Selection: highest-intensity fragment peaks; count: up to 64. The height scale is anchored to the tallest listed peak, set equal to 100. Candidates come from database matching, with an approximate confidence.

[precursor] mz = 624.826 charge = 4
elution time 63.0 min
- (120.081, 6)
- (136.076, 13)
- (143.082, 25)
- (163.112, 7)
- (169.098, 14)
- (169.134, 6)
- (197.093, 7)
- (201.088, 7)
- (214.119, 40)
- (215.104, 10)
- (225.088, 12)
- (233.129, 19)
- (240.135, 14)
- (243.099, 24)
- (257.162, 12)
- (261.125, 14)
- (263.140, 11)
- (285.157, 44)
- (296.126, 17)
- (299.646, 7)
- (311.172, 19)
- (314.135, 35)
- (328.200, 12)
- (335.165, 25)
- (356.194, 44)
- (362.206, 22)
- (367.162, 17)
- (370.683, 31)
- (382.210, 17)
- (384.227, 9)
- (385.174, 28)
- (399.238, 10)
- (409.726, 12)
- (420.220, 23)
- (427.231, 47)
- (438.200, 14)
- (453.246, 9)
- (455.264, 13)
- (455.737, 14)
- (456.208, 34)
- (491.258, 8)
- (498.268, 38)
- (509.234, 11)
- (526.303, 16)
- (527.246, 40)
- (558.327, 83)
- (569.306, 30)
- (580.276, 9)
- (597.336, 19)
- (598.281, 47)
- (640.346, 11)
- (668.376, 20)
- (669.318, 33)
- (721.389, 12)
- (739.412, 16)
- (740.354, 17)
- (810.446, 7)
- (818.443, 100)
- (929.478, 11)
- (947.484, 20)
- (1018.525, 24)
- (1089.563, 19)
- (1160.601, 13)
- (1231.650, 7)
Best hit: [+42.0106]-EAAAAAAAAVAAAAAAAAAAEPYPVSGAK
Chance of being right: 0.85
Modifications: acetylation on the N-terminus
Molecular formula: C109H174N30O37
Theoretical neutral mass: 2495.2656 Da
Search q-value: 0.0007
From protein: RNA demethylase ALKBH5 (ALKBH5, Q6P6C2)
Precursor neutral mass: 2495.275 Da
Peak assignments: 362.206: y4 | 558.327: y6 +PV | 721.389: y7 +Y | 818.443: y8 +P | 409.726: y8(2+) | 947.484: y9 +E | 1018.525: y10 +A | 1089.563: y11 +A | 1160.601: y12 +A | 1231.650: y13 +A | 243.099: b2 +[+42.0106]-EA | 314.135: b3 +A | 385.174: b4 +A | 456.208: b5 +A | 527.246: b6 +A | 598.281: b7 +A | 669.318: b8 +A | 740.354: b9 +A | 257.162: y3-18 | 929.478: y9-18 | 225.088: b2-18 | 296.126: b3-18 | 367.162: b4-18 | 438.200: b5-18 | 509.234: b6-18 | 580.276: b7-18 | 215.104: a2 | 143.082: internal AA | 201.088: internal AE | 214.119: internal AAA | 233.129: internal PY-28 | 261.125: internal PY | 285.157: internal AAAA | 136.076: imm Y

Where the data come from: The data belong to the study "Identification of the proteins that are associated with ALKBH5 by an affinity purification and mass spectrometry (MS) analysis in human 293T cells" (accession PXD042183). Derived from Homo sapiens. The sample: strain: HEK293T; material: nuclear extract; genotype: overexpression of HA-tagged ALKBH5; treatment: anti-HA affinity purification (bait HA-ALKBH5); medium: DMEM with 10% fetal bovine serum; extract: anti-HA immunoprecipitate, in-gel. Enzyme: trypsin. Acquisition details: instrument Q Exactive, fragmentation HCD.